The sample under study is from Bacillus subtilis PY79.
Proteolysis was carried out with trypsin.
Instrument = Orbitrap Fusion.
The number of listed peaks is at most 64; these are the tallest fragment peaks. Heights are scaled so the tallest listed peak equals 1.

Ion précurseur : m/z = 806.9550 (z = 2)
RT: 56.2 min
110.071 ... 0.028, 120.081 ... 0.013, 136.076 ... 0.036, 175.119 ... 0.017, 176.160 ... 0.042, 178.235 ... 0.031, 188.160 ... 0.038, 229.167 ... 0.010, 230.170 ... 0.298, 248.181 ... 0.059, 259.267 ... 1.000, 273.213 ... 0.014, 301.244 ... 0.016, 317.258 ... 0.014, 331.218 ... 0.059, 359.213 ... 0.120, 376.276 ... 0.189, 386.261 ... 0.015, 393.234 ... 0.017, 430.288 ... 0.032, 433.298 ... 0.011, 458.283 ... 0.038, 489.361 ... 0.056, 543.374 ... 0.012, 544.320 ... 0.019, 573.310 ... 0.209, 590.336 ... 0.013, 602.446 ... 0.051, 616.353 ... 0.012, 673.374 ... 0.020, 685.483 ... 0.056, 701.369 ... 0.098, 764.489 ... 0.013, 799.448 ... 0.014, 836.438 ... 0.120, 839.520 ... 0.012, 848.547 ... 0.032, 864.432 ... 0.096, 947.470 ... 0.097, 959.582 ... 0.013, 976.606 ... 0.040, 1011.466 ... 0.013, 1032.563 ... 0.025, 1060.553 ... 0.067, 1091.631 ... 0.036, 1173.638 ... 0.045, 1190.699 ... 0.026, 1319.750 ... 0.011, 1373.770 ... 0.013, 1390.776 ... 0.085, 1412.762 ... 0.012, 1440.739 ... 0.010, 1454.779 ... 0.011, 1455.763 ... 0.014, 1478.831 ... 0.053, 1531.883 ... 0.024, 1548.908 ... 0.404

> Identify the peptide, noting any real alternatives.
(+229.16)-EVDQYM(+15.99)LIK(+229.16)
How sure: very high, 99%

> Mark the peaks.
mz,ion
230.170,whole tag
573.310,b3
376.276,y1
359.213,b1
836.438,a5
701.369,b4
947.470,b6-64
864.432,b5
1060.553,b7-64
331.218,a1
685.483,y4-64
489.361,y2
602.446,y3
1173.638,b8-64
976.606,y6-64
458.283,b2
1091.631,y7-64
136.076,immonium Y
430.288,a2
848.547,y5-64
1190.699,y8-64
673.374,a4
1011.466,b6

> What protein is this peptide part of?
Isoleucine--tRNA ligase (ileS, Q45477), residues 675 to 683.

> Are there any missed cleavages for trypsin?
Zero missed sites.

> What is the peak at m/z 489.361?
m/z 489.361 is assigned as y2, that is, the last 2 residues (IK), charge 1+.

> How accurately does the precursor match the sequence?
m/z (calc) = 806.9547; error = +0.4 ppm.